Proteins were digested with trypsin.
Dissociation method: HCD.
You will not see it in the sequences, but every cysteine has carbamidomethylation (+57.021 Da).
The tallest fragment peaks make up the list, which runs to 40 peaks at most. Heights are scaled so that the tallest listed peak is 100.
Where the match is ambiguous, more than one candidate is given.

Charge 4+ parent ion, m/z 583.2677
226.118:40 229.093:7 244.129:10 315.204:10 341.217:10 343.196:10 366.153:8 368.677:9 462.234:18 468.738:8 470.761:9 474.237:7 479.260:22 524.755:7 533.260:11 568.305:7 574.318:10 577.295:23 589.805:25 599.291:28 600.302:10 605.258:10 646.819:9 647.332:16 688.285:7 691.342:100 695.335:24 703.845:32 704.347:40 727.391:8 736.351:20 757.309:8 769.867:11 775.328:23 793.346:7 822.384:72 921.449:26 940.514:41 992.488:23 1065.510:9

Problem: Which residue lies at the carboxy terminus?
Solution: Residue: lysine (K).

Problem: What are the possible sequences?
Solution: SPFTGDTSMNNLETVHHNNSK, probability 99%

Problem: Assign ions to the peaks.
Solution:
366.15 → int. HNN
368.68 → y6++
462.23 → y4
468.74 → y8++
533.26 → y9++
589.81 → y10++
599.29 → y5
605.26 → b6
646.82 → y11++
695.34 → y12-NH3++
703.85 → y12++
704.35 → y12++ iso1
736.35 → y6
775.33 → b8-H2O
793.35 → b8
1065.51 → y9

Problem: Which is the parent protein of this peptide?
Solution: Zinc finger protein 572 (ZNF572, Q7Z3I7), residues 23 to 43.

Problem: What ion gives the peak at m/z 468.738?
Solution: Peak m/z 468.738 -> y8++: the last 8 residues (TVHHNNSK), charge 2+.

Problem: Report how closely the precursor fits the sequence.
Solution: theoretical_mz=583.2671; error=+1.0 ppm.

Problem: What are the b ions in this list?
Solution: b6 and b8.